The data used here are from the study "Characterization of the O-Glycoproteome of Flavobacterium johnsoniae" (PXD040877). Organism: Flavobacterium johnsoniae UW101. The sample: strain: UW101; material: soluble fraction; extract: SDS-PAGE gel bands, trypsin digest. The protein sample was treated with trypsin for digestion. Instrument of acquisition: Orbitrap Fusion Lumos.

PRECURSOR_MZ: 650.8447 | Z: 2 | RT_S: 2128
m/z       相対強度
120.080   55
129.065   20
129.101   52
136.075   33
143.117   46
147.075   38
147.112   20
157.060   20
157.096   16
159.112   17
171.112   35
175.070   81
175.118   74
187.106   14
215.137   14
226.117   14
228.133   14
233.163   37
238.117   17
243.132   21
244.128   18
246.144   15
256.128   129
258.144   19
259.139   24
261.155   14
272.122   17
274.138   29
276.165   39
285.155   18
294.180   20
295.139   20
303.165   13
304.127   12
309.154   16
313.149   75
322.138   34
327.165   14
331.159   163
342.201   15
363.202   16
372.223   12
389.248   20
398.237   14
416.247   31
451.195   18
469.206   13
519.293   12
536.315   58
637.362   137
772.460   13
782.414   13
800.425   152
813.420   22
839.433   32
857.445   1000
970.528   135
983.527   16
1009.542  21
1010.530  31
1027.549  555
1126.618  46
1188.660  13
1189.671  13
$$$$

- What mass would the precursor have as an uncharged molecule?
  Evaluating 2 × (m/z − 1.00728) gives 1299.675 Da.

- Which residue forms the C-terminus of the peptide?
  R, arginine.

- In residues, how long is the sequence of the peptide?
  Peptide length = 12 residues.

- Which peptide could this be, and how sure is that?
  {"SSVGIGYTFITR": "99%"}

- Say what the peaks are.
  immonium F 120.08
internal-VG-CO 129.10
immonium Y 136.08
internal-GI-CO 143.12
a2 147.08
b2-H2O 157.06
internal-VG 157.10
internal-SV-CO 159.11
internal-GI 171.11
b2 175.07
y1 175.12
internal-SV 187.11
internal-IT 215.14
internal-SVG-H2O 226.12
internal-GIG 228.13
internal-FI-CO 233.16
internal-SVG 244.13
a3 246.14
b3-H2O 256.13
y2-NH3 259.14
internal-FI 261.16
b3 274.14
y2 276.17
a4 303.17
internal-GYT-H2O 304.13
b4-H2O 313.15
internal-GYT 322.14
b4 331.16
y3-NH3 372.22
y3 389.25
internal-GYTF 469.21
y4-NH3 519.29
y4 536.32
y5 637.36
y6-H2O 782.41
y6 800.43
y7-H2O 839.43
y7 857.45
y8 970.53
y9-H2O 1009.54
y9-NH3 1010.53
y9 1027.55
y10 1126.62